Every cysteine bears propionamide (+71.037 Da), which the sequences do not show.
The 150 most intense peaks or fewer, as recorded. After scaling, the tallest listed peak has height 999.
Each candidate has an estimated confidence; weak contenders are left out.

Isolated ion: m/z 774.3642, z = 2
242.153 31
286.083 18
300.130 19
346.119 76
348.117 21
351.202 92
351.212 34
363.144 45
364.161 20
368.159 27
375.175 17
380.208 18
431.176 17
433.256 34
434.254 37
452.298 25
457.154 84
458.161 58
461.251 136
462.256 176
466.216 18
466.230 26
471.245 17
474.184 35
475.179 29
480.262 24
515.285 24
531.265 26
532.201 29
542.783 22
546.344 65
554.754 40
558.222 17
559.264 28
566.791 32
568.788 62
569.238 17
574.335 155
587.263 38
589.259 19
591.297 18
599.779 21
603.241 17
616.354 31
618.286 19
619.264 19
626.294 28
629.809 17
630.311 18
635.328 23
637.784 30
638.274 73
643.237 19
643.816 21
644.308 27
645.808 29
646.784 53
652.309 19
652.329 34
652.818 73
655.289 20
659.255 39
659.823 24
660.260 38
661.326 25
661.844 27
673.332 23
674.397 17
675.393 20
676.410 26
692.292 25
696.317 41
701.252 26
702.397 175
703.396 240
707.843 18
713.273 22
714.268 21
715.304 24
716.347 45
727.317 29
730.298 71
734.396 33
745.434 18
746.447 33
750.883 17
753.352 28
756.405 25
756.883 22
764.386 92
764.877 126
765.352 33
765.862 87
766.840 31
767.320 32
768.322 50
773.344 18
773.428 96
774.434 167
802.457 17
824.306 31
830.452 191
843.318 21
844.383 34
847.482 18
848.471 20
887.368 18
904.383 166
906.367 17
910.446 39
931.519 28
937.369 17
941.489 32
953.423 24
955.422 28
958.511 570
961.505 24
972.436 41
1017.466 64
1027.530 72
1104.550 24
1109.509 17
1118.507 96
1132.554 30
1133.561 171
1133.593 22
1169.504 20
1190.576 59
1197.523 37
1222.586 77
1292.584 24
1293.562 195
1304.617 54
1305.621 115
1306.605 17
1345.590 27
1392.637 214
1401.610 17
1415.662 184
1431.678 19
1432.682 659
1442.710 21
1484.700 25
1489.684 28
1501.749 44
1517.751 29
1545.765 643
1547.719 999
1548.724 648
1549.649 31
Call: GVVCTLHEGDDFGK
Estimated confidence: 90%
Also possible: nothing close
Modified residues: only the fixed ones
Calculated mass: 1546.7086 Da
Precursor error: +3.4 ppm
Matched intensity: 24%
Bonds covered: 10 of 13
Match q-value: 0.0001
Precursor neutral mass: 1546.714 Da
Order not shown by the fragments: G1-V2, G9-D10, F12-G13
Explained peaks: 351.202 y3; 466.230 y4; 531.265 b5; 637.784 y11-H2O++; 638.274 y6; 646.784 y11++; 696.317 y12++; 765.352 parent-H2O++; 767.320 y7; 904.383 y8; 910.446 b8; 1017.466 y9; 1118.507 y10; 1197.523 b11; 1401.610 b13; 1547.719 parent; 1548.724 parent iso1

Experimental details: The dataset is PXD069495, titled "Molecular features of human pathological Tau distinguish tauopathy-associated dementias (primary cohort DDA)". The sample comes from Homo sapiens. Protein digestion was performed with trypsin. MS/MS acquired on timsTOF Pro.